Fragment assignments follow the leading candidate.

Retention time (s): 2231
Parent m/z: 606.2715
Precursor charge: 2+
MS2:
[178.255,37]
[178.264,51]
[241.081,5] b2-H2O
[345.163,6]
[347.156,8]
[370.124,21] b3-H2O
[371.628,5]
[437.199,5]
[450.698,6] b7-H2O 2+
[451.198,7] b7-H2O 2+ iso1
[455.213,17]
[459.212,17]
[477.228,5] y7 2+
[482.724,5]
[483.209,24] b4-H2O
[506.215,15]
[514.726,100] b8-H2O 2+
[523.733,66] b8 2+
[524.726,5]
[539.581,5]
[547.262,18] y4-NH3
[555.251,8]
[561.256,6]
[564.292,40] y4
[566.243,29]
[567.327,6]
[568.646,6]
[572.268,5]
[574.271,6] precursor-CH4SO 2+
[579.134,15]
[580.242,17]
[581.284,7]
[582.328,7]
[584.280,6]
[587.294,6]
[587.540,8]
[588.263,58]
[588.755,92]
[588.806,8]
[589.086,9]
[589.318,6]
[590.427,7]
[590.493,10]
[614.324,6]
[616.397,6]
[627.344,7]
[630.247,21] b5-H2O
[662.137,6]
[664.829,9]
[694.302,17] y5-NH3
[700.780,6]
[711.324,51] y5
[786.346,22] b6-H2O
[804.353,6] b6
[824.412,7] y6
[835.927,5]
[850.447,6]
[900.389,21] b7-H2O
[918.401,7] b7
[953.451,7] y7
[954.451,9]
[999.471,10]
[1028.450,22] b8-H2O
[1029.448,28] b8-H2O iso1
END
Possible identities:
1) EEEIM(ox)RNQF - 99%
Modified residues: oxidation on M5
Theoretical neutral mass: 1210.5288 Da
Precursor mass error: -0.3 ppm
Share of listed intensity explained: 48%
Backbone bonds with an ion: 7 of 8
Protein match: Pre-mRNA-splicing factor SYF1 (XAB2, Q9HCS7)
Organism: Homo sapiens
Precursor neutral mass: 1210.528 Da

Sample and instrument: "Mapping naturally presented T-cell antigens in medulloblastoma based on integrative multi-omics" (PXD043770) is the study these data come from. The material is from Homo sapiens. Sample conditions: material: brain tumor tissue; clinical group: medulloblastoma; extract: HLA class I immunoprecipitation (W6/32). The experiment did not involve protease digestion of the sample. How were the spectra acquired? On Orbitrap Fusion Lumos, using CID.